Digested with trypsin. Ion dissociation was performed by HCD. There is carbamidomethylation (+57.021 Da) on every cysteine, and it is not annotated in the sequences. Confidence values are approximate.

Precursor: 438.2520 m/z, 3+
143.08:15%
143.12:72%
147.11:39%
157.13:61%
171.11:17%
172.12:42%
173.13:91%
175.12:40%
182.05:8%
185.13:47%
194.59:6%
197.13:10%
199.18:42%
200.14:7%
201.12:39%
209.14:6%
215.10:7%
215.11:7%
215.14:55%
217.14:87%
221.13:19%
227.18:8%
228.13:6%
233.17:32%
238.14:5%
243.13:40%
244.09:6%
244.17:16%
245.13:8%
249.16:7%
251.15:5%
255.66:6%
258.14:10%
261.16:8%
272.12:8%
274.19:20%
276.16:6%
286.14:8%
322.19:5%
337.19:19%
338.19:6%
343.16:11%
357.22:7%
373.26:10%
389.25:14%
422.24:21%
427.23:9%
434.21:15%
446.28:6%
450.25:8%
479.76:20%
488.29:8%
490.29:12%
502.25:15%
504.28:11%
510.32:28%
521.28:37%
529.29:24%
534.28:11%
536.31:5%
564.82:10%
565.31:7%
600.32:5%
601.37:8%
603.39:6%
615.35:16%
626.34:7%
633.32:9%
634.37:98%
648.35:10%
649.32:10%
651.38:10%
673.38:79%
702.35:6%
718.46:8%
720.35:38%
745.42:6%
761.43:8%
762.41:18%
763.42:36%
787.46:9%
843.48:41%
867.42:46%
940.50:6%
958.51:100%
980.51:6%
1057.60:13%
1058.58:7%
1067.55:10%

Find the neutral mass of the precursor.
With 1.00728 as the proton mass, (m/z − 1.00728) × 3 = 1311.734 Da.

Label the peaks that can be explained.
175.12 (y1), 274.19 (y2), 373.26 (y3), 510.32 (y4), 255.66 (y4^2), 673.38 (y5), 337.19 (y5^2), 843.48 (y7), 422.24 (y7^2), 958.51 (y8), 479.76 (y8^2), 1057.60 (y9), 529.29 (y9^2), 564.82 (y10^2), 600.32 (y11^2), 185.13 (b2), 940.50 (b9), 157.13 (a2), 272.12 (int VDG), 286.14 (int AVD), 343.16 (int AVDG)

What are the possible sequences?
#1 IAAVDGIYHVVR	99%

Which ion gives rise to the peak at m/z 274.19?
m/z 274.19 is y2: the last 2 residues (VR), charge 1+.